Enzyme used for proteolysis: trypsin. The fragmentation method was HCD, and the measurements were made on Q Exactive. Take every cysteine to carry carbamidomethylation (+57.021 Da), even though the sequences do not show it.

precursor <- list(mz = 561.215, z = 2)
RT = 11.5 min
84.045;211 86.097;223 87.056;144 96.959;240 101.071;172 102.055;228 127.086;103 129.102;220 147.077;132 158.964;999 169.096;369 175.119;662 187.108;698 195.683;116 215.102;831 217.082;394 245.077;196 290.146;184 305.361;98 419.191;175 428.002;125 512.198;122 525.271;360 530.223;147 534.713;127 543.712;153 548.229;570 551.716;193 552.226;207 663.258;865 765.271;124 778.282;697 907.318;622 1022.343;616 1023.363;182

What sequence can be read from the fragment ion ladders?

Converting the precursor at m/z 561.215 (2+) to neutral mass gives 1120.415 Da.

y fragments, read from the C-terminus, starting with one water and one proton (19.018):
y1 175.119: +156.101 = R
y2 290.146: +115.027 = D
y3 419.191: +129.045 = E
y4 548.229: +129.038 = E
y5 663.258: +115.029 = perhaps D
y6 778.282: +115.024 = D
y7 907.318: +129.036 = E
y8 1022.343: +115.025 = D
How far from the last y ion to MH+? 99.08 = V

That gives VDED[115.029 Da]EEDR; these steps do not settle the rest.

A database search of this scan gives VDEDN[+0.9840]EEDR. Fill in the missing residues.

N[+0.9840] weighs 115.027, for the gap of 115.029.
The peptide's calculated mass is 1120.416 Da.

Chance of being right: 0.99
Assigned peaks:
| m/z | ion |
|---|---|
| 84.045 | Imm-E-H2O |
| 102.055 | Imm-E |
| 175.119 | y1 |
| 187.108 | a2 |
| 215.102 | b2 |
| 217.082 | int. DE-CO |
| 245.077 | int. DE |
| 290.146 | y2 |
| 419.191 | y3 |
| 530.223 | y4-H2O |
| 548.229 | y4 |
| 663.258 | y5 |
| 778.282 | y6 |
| 907.318 | y7 |
| 1022.343 | y8 |